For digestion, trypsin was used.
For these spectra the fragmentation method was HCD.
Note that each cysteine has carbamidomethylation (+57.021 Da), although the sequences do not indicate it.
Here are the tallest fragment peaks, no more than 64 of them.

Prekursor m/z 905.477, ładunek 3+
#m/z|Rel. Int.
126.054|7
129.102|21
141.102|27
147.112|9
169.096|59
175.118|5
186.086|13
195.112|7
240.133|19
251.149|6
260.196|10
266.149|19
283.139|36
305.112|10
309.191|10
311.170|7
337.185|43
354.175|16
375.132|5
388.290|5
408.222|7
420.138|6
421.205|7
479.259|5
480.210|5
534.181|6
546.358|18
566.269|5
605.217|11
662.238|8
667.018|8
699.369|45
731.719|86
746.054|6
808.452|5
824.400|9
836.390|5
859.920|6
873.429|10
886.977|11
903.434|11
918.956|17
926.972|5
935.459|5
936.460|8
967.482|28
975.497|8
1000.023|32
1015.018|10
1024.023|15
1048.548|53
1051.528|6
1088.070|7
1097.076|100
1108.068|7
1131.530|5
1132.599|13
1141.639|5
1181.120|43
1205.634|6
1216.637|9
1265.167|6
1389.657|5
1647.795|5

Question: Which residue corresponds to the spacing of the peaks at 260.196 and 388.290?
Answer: The gap comes to 128.094. The residue that fits is lysine (K), residue mass 128.095.

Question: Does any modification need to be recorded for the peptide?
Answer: The answer is yes: carbamylation on the N-terminus.

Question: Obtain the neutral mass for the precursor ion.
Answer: From (m/z − 1.00728) × 3 we get 2713.409 Da.

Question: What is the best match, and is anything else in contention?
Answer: (+43.01)-AAPAPAPPPEPERPKEVEFDASKIK
Confidence: secure

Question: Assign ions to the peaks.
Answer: 147.112 (y1), 260.196 (y2), 388.290 (y3), 546.358 (y5), 808.452 (y7), 886.977 (y15++), 1000.023 (y17++), 1048.548 (y18++), 1097.076 (y19++), 1132.599 (y20++), 1181.120 (y21++), 1216.637 (y22++), 1265.167 (y23++), 186.086 (b2), 283.139 (b3), 354.175 (b4), 129.102 (y1-H2O), 1088.070 (y19-H2O++), 240.133 (int(APA)), 266.149 (int(PAP)), 337.185 (int(APAP)), 421.205 (int(PPPE))

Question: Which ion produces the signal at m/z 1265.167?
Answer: The peak at m/z 1265.167 is y23++: the last 23 residues (PAPAPPPEPERPKEVEFDASKIK), charge 2+.

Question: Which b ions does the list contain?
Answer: b2, b3 and b4.